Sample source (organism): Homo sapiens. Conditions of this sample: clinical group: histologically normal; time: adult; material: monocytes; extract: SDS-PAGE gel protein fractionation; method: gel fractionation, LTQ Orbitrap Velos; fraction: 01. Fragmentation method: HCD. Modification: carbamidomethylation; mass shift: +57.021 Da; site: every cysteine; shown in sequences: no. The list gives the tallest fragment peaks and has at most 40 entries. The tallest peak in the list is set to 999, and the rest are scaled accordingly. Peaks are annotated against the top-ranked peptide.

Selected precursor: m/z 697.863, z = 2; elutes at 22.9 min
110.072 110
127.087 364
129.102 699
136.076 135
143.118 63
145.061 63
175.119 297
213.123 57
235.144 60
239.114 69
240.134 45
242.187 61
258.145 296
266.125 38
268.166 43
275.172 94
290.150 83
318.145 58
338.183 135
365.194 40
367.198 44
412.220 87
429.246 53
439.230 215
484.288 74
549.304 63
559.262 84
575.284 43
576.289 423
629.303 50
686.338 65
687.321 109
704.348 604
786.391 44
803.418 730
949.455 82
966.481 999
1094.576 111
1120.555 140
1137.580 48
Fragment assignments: {"imm H": 110.072, "imm Y": 136.076, "b2": 145.061, "y1": 175.119, "int HT": 239.114, "b3-H2O": 240.134, "b3": 258.145, "int QH": 266.125, "y2": 338.183, "int VQH": 365.194, "b4-NH3": 412.220, "b4": 429.246, "y3": 439.230, "y4-NH3": 559.262, "b5-NH3": 575.284, "y4": 576.289, "y5-H2O": 686.338, "y5-NH3": 687.321, "y5": 704.348, "y6-NH3": 786.391, "y6": 803.418, "y7-NH3": 949.455, "y7": 966.481, "y8-NH3": 1120.555, "y8": 1137.580}
Best candidate: SGLK[Carbamyl]YVQHTYR (prob. 95%)
Modifications: carbamylation on K4; Matched intensity: 72%; Bond coverage: 9 of 10; Protein match: Rho GDP-dissociation inhibitor 2 (ARHGDIB, P52566); Residues: 121-131; Species: Homo sapiens; Residues whose order the peaks leave open: S1-G2